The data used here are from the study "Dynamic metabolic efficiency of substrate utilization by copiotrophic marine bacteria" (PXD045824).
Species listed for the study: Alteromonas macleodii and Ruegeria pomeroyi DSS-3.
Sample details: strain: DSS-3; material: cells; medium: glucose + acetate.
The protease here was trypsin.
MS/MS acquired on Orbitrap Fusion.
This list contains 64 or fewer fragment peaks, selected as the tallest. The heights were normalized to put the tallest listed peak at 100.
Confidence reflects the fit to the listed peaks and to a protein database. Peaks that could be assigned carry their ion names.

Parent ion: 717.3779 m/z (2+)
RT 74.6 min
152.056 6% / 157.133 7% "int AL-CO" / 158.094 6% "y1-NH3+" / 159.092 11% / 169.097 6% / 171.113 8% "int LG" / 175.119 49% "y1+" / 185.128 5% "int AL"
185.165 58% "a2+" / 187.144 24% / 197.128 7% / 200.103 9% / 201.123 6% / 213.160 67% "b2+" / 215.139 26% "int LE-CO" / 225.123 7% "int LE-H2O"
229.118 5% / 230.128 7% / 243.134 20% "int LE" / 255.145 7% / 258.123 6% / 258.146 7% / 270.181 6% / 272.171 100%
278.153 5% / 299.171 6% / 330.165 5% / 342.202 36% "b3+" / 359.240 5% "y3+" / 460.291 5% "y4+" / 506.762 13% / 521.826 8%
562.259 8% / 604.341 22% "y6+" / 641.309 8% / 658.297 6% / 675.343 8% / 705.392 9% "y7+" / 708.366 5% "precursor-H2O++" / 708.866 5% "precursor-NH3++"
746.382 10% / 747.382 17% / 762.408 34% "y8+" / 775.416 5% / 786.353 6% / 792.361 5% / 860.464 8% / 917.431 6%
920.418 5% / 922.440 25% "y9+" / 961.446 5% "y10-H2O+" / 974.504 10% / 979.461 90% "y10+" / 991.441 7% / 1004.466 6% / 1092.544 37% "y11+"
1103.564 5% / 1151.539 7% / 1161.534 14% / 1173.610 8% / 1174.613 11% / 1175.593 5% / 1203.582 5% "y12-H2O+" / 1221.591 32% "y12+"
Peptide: VLELGC(+57.02)GTGSTALR
Match confidence: very likely, 90%
Chemical formula: C59H104N18O21S
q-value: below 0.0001
Taxon: Ruegeria pomeroyi
Neutral mass: 1432.741 Da
Residues whose order the peaks leave open: V1-L2, G9-S10, A12-L13